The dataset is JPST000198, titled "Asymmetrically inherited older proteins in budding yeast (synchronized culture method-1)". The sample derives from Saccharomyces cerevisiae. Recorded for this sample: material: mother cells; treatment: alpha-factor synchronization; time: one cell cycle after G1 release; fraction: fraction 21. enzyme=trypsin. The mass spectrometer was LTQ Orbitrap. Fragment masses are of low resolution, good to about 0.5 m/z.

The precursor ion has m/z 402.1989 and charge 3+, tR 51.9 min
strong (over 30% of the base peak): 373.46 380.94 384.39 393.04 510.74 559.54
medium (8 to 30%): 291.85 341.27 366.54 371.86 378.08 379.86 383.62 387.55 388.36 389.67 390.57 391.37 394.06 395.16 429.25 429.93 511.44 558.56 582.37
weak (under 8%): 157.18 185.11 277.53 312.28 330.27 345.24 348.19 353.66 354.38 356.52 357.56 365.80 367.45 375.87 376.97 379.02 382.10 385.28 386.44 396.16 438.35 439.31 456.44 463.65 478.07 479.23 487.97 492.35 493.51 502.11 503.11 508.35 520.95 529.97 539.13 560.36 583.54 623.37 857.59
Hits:
1. SPYPHMFPTK (99%)
Modifications: none
Error: +0.2 ppm
Share of listed intensity explained: 45%
Bonds covered: 8 of 9
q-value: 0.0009
Taxon: Saccharomyces cerevisiae
Residues whose order the peaks leave open: P8-T9
What each peak is: 373.46 = y9+++, 380.94 = y6++, 559.54 = y9++, 510.74 = y8++, 429.25 = y7++, 291.85 = b5++, 371.86 = y6-H2O++, 582.37 = b5+, 185.11 = b2+, 492.35 = y4+, 623.37 = y5+, 345.24 = y3+, 529.97 = b9++, 157.18 = a2+, 312.28 = y5++, 348.19 = b3+, 583.54 = b5+ iso1